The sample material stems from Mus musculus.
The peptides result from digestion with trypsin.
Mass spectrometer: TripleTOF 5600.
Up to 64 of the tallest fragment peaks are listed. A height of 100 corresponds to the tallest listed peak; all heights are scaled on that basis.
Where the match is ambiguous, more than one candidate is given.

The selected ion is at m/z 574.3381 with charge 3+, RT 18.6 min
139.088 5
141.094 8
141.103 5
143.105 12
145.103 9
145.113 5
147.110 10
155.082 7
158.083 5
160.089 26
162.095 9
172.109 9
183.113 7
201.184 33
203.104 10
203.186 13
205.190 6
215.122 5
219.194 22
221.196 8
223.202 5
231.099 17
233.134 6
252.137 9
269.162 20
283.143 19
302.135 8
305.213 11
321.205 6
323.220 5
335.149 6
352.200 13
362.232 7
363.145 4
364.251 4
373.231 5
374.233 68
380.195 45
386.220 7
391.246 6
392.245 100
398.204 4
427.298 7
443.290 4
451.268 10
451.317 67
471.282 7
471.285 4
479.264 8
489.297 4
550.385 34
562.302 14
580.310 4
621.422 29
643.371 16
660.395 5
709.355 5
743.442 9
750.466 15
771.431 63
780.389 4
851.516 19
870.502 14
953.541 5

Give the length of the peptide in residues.
11 residues.

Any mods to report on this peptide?
Yes, as follows: an iTRAQ 8-plex tag on the N-terminus and an iTRAQ 8-plex tag on K11.

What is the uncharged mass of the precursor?
By the relation M = (m/z − 1.00728) × 3, M is 1719.992 Da.

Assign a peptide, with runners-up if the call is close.
[+304.2054]-SPPGQVTEAVK[+304.2054] [0.99]

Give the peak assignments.
155.082: int PG
203.104: int TE-CO
231.099: int TE
302.135: int TEA
305.213: tag ion
364.251: a(1)
380.195: int PPGQ
392.245: b(1)
451.317: y(1)
471.285: b(2)-H2O
479.264: int PPGQV
489.297: b(2)
550.385: y(2)
580.310: int PPGQVT
621.422: y(3)
643.371: b(4)
750.466: y(4)
771.431: b(5)
851.516: y(5)
870.502: b(6)
953.541: b(7)-H2O